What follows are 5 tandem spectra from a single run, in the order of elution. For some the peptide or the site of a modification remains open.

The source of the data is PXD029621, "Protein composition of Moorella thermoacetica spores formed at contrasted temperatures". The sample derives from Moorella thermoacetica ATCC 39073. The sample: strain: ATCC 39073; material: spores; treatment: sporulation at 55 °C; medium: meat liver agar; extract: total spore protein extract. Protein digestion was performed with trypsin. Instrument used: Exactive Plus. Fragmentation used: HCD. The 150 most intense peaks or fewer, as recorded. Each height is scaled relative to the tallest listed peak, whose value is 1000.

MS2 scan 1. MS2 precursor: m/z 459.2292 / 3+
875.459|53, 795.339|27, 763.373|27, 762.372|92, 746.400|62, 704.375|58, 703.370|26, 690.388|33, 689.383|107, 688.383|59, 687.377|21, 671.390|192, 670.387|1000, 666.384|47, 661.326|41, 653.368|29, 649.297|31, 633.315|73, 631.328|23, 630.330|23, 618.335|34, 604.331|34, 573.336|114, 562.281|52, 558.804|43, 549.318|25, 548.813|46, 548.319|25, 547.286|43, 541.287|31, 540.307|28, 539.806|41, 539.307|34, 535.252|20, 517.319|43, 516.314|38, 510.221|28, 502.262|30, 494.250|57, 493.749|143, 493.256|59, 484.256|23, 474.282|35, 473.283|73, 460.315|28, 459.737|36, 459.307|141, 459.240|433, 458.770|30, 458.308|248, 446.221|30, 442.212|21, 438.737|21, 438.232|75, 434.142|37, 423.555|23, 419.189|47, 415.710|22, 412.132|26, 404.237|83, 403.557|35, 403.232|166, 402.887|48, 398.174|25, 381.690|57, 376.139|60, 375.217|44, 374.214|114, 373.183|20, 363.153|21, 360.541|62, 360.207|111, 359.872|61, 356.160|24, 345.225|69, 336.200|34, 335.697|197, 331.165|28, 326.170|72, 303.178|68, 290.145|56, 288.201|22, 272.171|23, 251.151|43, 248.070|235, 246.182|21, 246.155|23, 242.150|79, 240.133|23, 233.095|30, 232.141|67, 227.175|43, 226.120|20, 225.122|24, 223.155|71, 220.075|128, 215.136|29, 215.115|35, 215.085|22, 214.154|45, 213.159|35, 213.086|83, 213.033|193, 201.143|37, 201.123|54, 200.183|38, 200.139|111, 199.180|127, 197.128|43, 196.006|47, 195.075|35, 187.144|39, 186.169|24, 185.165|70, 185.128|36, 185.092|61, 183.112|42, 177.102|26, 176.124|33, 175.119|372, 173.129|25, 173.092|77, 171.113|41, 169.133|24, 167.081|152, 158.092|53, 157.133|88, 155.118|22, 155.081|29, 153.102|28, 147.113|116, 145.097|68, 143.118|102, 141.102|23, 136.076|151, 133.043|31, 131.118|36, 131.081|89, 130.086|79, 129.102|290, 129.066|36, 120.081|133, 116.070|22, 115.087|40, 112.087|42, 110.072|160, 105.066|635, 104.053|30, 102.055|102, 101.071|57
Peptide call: FAAVIPAC[Carbamidomethyl]NEAGR
Certainty: more likely than not, 75%
Other possibilities: other, less likely, 25%
Fragment assignments:
y1	175.119
y2	232.141
y3	303.178
b7	670.387
y1-NH3	158.092
y2-NH3	215.115
y10-NH3++	535.252
internal-AAV	242.150
internal-IPAC[Carbamidomethyl]	442.212
immonium E	102.055
immonium R-NH3	112.087
immonium F	120.081
immonium C(cam)	133.043
y1 isotope	176.124
b7 isotope	671.390

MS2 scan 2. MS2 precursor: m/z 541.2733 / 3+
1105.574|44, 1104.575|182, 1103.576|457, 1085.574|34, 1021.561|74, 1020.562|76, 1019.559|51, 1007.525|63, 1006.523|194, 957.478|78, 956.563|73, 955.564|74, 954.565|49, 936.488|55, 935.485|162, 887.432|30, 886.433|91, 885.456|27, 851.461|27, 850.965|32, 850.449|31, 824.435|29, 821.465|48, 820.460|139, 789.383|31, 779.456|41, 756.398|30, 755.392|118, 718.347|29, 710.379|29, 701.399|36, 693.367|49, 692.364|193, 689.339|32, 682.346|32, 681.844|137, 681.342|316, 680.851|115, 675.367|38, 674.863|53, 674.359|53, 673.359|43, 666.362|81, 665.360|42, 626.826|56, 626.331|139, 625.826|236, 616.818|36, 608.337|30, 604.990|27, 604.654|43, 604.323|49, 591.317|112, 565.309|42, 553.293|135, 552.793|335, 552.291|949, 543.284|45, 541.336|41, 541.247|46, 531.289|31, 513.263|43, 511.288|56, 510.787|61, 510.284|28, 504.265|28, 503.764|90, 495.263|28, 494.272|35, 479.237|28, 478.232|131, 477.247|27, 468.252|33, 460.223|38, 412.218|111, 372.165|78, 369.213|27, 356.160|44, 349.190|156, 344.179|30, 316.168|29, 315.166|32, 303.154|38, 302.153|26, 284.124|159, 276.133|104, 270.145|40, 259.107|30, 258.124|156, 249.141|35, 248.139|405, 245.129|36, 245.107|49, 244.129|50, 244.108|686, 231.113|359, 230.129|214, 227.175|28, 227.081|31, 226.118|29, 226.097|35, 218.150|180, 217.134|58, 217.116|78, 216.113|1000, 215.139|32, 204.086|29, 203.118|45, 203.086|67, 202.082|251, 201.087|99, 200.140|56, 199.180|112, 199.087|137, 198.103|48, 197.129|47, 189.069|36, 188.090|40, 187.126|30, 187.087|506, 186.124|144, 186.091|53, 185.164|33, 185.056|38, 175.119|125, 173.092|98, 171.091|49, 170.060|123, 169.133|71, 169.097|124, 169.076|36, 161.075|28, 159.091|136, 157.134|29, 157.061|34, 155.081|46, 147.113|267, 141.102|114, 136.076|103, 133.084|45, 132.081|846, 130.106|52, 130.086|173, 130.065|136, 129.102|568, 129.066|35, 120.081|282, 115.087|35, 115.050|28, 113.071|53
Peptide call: GWQFPADKTIEMAK
Certainty: almost certain, 99%
Other possibilities: n/a
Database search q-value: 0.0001 | Protein: Oxalate oxidoreductase subunit beta (Moth_1591, Q2RI42) | Position in protein: 228-241
Fragment assignments:
y1	147.113
y2	218.150
y3	349.190
y4	478.232
y5	591.317
y6	692.364
y7	820.460
y8	935.485
y9	1006.523
y9++	503.764
y10	1103.576
y10++	552.291
y11++	625.826
b2	244.108
b3	372.165
y1-H2O	129.102
y1-NH3	130.086
y2-H2O	200.140
y4-H2O	460.223
y6-H2O	674.359
y10-H2O	1085.574
y10-H2O++	543.284
y11-H2O++	616.818
y12-H2O++	680.851
y12-NH3++	681.342
b2-H2O	226.097
a2	216.113
internal-PA-CO	141.102
internal-PA	169.097
internal-TI-H2O	197.129
internal-MA	203.086
internal-TI	215.139
internal-FP-CO	217.134
internal-DK	244.129
internal-FP	245.129
internal-QF-CO	248.139
internal-QF	276.133
internal-PAD	284.124
internal-ADK	315.166
internal-FPA	316.168
internal-TIE	344.179
internal-PADK	412.218
internal-PADKT	513.263
immonium F	120.081
immonium W	159.091
y1-H2O isotope	130.106
a2 isotope	217.116
internal-QF-CO isotope	249.141
y4 isotope	479.237
y9++ isotope	504.265
y10++ isotope	552.793
y10++ 2nd isotope	553.293
y11++ isotope	626.331
y6-H2O isotope	675.367
y12-NH3++ isotope	681.844
y12-NH3++ 2nd isotope	682.346
y6 isotope	693.367
y7 isotope	821.465
y8 isotope	936.488
y9 isotope	1007.525
y10 isotope	1104.575
y10 2nd isotope	1105.574

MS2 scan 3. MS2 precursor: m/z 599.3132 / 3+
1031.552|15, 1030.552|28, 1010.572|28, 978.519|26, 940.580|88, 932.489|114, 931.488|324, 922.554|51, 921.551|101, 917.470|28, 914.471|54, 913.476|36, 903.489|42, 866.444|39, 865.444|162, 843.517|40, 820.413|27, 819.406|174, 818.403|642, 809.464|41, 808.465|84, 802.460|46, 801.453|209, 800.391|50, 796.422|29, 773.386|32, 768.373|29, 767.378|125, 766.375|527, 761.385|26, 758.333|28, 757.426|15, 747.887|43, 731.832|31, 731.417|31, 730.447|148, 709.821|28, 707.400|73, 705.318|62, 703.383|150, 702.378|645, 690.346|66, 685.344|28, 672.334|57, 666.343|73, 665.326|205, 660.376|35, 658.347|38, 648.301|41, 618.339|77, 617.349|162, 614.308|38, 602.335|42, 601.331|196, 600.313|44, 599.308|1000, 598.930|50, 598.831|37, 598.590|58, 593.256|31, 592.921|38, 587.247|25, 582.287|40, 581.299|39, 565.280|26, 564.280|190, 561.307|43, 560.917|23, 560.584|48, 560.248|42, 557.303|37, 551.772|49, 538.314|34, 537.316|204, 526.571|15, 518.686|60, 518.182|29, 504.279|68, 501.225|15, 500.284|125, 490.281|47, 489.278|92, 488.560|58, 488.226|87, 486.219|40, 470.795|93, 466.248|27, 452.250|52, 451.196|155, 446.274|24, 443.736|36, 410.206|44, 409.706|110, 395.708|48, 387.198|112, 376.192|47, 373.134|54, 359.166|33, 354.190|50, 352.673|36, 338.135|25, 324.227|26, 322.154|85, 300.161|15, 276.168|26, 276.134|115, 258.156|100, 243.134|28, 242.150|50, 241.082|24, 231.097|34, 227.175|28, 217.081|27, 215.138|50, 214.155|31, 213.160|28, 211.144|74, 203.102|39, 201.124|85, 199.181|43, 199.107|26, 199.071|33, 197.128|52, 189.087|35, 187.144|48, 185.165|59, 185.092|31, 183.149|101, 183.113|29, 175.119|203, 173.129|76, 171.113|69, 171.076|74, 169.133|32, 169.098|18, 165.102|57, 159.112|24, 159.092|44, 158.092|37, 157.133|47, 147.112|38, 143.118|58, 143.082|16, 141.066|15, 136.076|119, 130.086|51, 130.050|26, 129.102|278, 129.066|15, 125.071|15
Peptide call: LGFKDEQIVTTLEM[Oxidation]R
Certainty: almost certain, 99%
Other possibilities: n/a
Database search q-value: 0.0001
Fragment assignments:
y1	175.119
y2	322.154
y3	451.196
y4	564.280
y5	665.326
y6	766.375
y7	865.444
y8	978.519
b2	171.113
b4	446.274
b5	561.307
b6	690.346
b7	818.403
b7++	409.706
b8	931.488
b8++	466.248
b9	1030.552
y1-NH3	158.092
y2-CH4SO	258.156
y3-CH4SO	387.198
y4-CH4SO	500.284
y5-CH4SO	601.331
y5-NH3	648.301
y6-CH4SO	702.378
b6-H2O	672.334
b7-H2O	800.391
b8-H2O	913.476
b10-H2O++	557.303
a2	143.118
a8	903.489
internal-DEQ	373.134
internal-DEQI	486.219
b7++ isotope	410.206
y4 isotope	565.280
y5-CH4SO isotope	602.335
y6-CH4SO isotope	703.383
y6 isotope	767.378
b7 isotope	819.406
b7 2nd isotope	820.413
y7 isotope	866.444
b8 isotope	932.489
b9 isotope	1031.552

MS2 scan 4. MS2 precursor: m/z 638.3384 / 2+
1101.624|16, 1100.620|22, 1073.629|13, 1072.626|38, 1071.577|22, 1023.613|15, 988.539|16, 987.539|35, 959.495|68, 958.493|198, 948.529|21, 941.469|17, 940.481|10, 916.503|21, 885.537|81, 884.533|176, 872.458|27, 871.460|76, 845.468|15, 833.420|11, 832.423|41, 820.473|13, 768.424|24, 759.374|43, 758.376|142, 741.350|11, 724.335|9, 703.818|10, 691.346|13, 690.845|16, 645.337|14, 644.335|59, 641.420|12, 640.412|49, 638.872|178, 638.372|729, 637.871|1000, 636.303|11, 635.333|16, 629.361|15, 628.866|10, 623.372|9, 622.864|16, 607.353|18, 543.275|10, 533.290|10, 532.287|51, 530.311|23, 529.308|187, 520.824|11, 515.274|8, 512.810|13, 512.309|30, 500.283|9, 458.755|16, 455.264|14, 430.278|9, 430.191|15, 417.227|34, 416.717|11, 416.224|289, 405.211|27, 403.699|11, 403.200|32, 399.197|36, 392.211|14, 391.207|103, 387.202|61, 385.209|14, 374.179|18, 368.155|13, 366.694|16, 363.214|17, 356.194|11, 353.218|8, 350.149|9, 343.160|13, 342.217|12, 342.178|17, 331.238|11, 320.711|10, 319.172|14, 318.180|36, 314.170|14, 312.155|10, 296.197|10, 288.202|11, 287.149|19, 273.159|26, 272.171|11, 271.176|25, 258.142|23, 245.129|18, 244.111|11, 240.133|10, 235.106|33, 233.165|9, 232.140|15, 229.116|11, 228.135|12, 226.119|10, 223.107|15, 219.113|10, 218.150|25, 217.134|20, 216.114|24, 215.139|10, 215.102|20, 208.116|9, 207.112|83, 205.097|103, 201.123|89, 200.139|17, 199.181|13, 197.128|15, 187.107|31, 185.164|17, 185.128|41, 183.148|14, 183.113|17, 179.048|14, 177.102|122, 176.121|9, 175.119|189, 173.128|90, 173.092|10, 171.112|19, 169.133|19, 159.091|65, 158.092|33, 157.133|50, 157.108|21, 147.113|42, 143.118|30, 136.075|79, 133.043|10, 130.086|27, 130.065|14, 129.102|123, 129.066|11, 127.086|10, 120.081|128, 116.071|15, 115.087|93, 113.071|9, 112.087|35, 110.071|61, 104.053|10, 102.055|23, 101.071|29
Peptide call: GFISLNDIPSGR
Certainty: almost certain, 99%
Other possibilities: n/a
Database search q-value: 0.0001 | Protein: M18 family aminopeptidase (Moth_0123, Q2RM77) | Position in protein: 67-78
Fragment assignments:
y1	175.119
y2	232.140
y3	319.172
y4	416.224
y5	529.308
y6	644.335
y7	758.376
y8	871.460
y9	958.493
y10	1071.577
b2	205.097
b3	318.180
b4	405.211
y1-H2O	157.108
y1-NH3	158.092
y4-NH3	399.197
y7-NH3	741.350
y9-NH3	941.469
b4-H2O	387.202
b5-H2O	500.283
b9-NH3	940.481
a2	177.102
internal-IS-CO	173.128
internal-IS-H2O	183.113
internal-LN-CO	200.139
internal-IS	201.123
internal-LN	228.135
internal-DI	229.116
internal-LND	343.160
internal-SLND	430.191
immonium R-NH3	112.087
immonium F	120.081
y1 isotope	176.121
y4 isotope	417.227
y5 isotope	530.311
y6 isotope	645.337
y7 isotope	759.374
y8 isotope	872.458
y9 isotope	959.495

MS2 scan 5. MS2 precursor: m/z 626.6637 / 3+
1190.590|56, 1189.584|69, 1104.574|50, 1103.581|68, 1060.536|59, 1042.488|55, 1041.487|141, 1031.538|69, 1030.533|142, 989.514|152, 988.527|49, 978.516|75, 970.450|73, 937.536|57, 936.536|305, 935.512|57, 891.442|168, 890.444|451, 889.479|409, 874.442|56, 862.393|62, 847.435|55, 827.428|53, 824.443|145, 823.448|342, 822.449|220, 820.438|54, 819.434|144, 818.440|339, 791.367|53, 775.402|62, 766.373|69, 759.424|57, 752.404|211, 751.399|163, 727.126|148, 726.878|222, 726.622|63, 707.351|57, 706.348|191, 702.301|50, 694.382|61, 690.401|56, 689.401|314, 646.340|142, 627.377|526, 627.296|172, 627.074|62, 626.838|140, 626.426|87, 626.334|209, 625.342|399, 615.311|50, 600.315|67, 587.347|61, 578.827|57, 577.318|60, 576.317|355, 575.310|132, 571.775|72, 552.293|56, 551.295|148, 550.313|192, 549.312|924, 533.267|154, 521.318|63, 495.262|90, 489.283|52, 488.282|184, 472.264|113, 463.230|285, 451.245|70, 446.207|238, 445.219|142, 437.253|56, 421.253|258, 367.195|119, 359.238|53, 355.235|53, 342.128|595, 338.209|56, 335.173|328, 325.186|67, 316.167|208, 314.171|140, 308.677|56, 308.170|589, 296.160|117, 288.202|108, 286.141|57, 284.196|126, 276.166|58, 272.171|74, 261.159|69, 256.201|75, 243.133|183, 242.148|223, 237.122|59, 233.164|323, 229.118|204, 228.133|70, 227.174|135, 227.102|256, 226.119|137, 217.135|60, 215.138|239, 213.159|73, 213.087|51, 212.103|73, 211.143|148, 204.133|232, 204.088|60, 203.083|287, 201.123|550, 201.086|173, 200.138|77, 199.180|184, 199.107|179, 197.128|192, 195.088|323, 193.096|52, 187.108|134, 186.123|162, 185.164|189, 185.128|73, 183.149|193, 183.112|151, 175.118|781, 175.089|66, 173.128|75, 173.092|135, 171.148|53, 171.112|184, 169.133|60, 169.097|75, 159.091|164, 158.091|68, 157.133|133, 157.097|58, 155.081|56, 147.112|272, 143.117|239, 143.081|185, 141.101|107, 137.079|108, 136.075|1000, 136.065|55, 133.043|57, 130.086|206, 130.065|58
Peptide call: GHIIQPEDVAELLQMGK
Certainty: more likely than not, 70%
Other possibilities: GHIIQPEDVAELIQMGK, less likely, 30%
The I/L forms fit the peaks equally well.
Fragment assignments (first sequence):
y1	147.112
y2	204.133
y3	335.173
y4	463.230
y5	576.317
y6	689.401
y7	818.440
y8	889.479
y10	1103.581
b2	195.088
b3	308.170
b4	421.253
b5	549.312
b7	775.402
b8	890.444
b9	989.514
b9++	495.262
b10	1060.536
b11	1189.584
y1-NH3	130.086
y2-H2O	186.123
y2-NH3	187.108
y4-H2O	445.219
y4-NH3	446.207
a5	521.318
internal-DVA	286.141
internal-AEL-H2O	296.160
internal-AEL	314.171
internal-PED	342.128
internal-IIQ	355.235
b5 isotope	550.313
y5 isotope	577.318
y6 isotope	690.401
b8 isotope	891.442
b11 isotope	1190.590